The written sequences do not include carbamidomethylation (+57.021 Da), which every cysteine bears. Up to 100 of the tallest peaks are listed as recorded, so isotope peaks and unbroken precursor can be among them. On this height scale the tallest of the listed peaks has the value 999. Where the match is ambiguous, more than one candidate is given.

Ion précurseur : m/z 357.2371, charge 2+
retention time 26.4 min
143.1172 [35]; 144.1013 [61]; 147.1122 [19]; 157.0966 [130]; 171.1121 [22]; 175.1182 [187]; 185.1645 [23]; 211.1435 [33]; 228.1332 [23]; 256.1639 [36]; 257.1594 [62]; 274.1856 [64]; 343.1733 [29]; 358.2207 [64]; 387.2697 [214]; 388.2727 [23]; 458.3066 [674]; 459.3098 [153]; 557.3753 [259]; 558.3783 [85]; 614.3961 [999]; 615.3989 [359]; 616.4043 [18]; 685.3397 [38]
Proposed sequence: VGVAIVR (0.99)
Modified residues: none
Chemical formula: C32H60N10O8
Order not fixed by the main ion series: none
Assigned peaks: 143.1172: internal VA-CO; 157.0966: b(2); 171.1121: internal VA; 175.1182: y(1); 228.1332: internal GVA; 256.1639: b(3); 257.1594: y(2)-NH3; 274.1856: y(2); 387.2697: y(3); 388.2727: y(3) iso1; 458.3066: y(4); 459.3098: y(4) iso1; 557.3753: y(5); 558.3783: y(5) iso1; 614.3961: y(6); 615.3989: y(6) iso1; 616.4043: y(6) iso2

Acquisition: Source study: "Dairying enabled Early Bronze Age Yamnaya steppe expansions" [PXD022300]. Conditions of this sample: organism: Homo sapiens; material: dental calculus (ancient). The digest was prepared with trypsin. Instrument | Q Exactive HF.